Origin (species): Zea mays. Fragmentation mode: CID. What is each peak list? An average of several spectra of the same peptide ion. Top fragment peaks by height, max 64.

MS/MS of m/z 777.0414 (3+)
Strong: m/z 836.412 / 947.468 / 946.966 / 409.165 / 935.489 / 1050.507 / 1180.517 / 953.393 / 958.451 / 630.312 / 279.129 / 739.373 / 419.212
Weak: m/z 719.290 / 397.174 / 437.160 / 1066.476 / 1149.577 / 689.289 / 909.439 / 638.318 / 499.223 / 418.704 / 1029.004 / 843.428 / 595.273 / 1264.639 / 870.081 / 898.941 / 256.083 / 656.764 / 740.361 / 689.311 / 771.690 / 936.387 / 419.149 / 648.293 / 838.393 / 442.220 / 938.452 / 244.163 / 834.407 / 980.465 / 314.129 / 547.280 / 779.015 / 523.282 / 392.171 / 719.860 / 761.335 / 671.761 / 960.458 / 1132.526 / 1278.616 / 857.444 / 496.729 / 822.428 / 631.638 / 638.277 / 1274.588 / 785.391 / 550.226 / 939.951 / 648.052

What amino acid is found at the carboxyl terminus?
Lysine (K).

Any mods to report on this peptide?
Yes. The peptide carries the following: deamidation on N1.

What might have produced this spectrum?
N(deam)GTYPQGSFLNVDVPTDAAHPK, confident, 98%

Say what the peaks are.
244.16 y2 | 256.08 b3-H2O | 314.13 int(PTD) | 409.17 a4 | 418.70 y8++ | 419.15 b4-H2O | 437.16 b4 | 442.22 int(LNVD) | 523.28 y5 | 630.31 int(PQGSFL) | 638.32 y6 | 719.29 b7 | 739.37 y7 | 834.41 y16++ | 836.41 y8 | 935.49 y9 | 936.39 b9-NH3 | 938.45 y18-NH3++ | 946.97 y18++ | 947.47 y18++ iso1 | 953.39 b9 | 1050.51 y10 | 1066.48 b10 | 1132.53 y11-NH3 | 1149.58 y11 | 1180.52 b11

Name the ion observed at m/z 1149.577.
m/z 1149.577 = y11; the last 11 residues (VDVPTDAAHPK), charge 1+.